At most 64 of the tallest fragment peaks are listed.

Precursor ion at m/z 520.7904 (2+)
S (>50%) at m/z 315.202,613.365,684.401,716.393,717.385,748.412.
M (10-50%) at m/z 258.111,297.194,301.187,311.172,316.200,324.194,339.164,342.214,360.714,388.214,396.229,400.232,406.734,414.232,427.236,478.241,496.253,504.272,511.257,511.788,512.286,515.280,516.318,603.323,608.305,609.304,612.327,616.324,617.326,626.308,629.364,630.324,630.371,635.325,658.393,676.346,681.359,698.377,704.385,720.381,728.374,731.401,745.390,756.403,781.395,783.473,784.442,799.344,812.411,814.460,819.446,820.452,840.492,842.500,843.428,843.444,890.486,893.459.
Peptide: EAGVAPDLIR 0.99
Formula: C45H77N13O15
Precursor error: +0.0 ppm
Intensity explained: 22%
Backbone bonds with an ion: 5 of 9
Assigned peaks: 516.318 is y4; 613.365 is y5 +P; 684.401 is y6 +A; 783.473 is y7 +V; 840.492 is y8 +G; 258.111 is b3 +EAG; 339.164 is b4-H2O; 511.788 is precursor-H2O²⁺; 512.286 is precursor-NH3²⁺

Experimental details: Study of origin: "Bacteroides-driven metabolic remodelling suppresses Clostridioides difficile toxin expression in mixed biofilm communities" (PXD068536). The sample is from Phocaeicola dorei CL02T00C15. The sample: strain: CL02T00C15; medium: SAB+ broth. Proteins were subjected to digestion with trypsin. The peptides were measured on timsTOF Pro.